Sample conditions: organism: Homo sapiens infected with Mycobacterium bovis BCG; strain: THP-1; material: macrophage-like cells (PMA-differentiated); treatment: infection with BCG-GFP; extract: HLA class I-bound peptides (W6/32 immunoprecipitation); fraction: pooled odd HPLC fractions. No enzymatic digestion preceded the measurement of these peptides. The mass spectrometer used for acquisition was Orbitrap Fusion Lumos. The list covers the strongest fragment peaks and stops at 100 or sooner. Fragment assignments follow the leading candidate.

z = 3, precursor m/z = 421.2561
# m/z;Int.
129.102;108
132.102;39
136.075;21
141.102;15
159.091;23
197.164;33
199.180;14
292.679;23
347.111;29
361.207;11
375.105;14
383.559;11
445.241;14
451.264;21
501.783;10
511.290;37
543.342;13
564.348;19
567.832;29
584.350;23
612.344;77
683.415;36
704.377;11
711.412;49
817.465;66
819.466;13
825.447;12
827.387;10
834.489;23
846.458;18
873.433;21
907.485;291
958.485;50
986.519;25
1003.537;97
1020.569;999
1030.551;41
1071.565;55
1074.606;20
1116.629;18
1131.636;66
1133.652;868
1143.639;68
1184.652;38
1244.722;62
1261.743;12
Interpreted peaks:
- y1 +L, 132.102
- y3 +YR, 451.264
- y4 +L, 564.348
- y6 +NR, 834.489
- y7 +W, 1020.569
- y8 +L, 1133.652
- y6-NH3, 817.465
- y7-NH3, 1003.537
- y8-NH3, 1116.629
- precursor, 1261.743
- imm Y, 136.075
- imm W, 159.091
Top hit: KLWNRLYRL - confident, 99%
Molecular formula: C60H96N18O12
Mass error: +0.8 ppm
Matched intensity: 62%
Bonds covered: 6 of 8
From protein: Fanconi anemia group M protein (FANCM, Q8IYD8)
Protein positions: 686-694
Neutral mass: 1260.746 Da